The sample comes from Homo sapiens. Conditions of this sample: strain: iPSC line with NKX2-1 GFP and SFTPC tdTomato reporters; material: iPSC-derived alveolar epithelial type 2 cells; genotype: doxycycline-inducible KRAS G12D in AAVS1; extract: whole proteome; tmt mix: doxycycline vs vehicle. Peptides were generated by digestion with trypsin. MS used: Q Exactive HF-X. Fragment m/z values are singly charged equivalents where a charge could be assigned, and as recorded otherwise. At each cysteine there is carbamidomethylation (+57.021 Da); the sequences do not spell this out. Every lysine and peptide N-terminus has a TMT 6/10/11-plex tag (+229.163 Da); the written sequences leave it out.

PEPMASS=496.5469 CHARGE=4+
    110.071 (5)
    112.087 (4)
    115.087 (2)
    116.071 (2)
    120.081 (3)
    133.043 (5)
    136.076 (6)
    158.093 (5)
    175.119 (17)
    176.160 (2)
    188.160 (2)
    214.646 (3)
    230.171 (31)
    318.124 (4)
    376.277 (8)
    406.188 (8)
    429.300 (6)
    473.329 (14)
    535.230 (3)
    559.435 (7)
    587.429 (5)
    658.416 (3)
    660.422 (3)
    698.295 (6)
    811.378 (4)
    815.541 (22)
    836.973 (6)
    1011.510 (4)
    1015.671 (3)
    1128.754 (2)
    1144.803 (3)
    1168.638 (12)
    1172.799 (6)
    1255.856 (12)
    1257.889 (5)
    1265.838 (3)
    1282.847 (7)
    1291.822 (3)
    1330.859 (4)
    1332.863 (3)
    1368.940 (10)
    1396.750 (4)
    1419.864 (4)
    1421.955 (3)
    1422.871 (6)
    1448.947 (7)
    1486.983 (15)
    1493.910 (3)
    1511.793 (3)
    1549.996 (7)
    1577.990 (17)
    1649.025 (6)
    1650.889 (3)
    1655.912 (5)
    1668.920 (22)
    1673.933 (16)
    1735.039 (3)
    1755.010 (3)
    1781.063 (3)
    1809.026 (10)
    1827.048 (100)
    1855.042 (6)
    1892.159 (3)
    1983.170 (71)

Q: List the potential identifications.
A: KLDKLYEACR (confidence 0.99)

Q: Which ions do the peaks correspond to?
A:
ion	m/z
immonium R-NH3	112.087
immonium C(cam)	133.043
immonium Y	136.076
y1-NH3	158.093
y1	175.119
intact tag	230.171
y2-NH3	318.124
y3	406.188
b5+++	429.300
y4	535.230
a1	559.435
b1	587.429
y5	698.295
y6	811.378
b3	815.541
a4	1144.803
y7	1168.638
b4	1172.799
y9	1396.750
b6	1448.947
a7	1549.996
b7	1577.990
b8	1649.025
parent	1983.170

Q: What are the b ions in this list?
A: b1, b3, b4, b5, b6, b7 and b8.